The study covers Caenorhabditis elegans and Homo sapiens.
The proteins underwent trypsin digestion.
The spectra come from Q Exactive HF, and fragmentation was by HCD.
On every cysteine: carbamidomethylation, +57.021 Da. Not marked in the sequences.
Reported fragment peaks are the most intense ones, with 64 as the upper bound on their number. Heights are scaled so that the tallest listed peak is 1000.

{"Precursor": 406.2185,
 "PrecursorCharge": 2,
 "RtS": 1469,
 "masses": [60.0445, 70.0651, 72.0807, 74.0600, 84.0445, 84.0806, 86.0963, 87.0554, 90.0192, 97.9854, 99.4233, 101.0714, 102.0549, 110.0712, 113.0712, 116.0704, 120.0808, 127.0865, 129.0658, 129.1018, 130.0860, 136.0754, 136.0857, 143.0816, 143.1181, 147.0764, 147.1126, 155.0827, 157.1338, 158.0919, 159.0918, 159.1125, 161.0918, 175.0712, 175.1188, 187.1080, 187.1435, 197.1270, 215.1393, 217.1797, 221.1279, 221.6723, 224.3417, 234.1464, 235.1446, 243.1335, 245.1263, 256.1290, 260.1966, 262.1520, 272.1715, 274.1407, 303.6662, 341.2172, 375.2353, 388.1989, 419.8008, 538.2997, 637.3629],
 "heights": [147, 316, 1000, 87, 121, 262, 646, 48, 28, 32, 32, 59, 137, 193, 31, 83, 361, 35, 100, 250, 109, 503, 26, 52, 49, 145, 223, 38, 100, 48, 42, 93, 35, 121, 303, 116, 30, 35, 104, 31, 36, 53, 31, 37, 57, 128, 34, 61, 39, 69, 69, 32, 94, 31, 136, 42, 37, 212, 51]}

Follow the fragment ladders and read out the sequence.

The neutral mass calculated from the precursor m/z 406.2185 and charge 2+ is 810.422 Da.

y series (read from the C-terminus; start 19.018, water plus a proton):
y1 175.1188: +156.1010 = R
y2 262.1520: +87.0332 = S
y3 375.2353: +113.0833 = L/I
y4 538.2997: +163.0644 = Y
y5 637.3629: +99.0632 = V
From the end of the y ladder to the whole peptide (MH+): 174.07 = tentatively S + S

The b-ion series, read from the N-terminus, with a start of 1.007 (one proton):
b2 175.0712: +174.0639 = tentatively S + S
b3 274.1407: +99.0695 = V

Putting the steps together: {174.0639}VYLSR. This is not a full sequence. Any L could be I.

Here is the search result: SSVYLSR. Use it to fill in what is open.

SS weighs 174.064, for the gap of 174.0639.
Calculated mass 810.424 Da; observed 810.422 Da.

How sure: near certain
Peak assignments: 60.0445 a1, 72.0807 imm. V, 86.0963 imm. L/I, 136.0754 imm. Y, 147.0764 a2, 158.0919 y1-NH3, 159.1125 SV-CO internal, 175.0712 b2, 175.1188 y1, 187.1080 SV internal, 245.1263 y2-NH3, 256.1290 b3-H2O, 262.1520 y2, 274.1407 b3, 375.2353 y3, 538.2997 y4, 637.3629 y5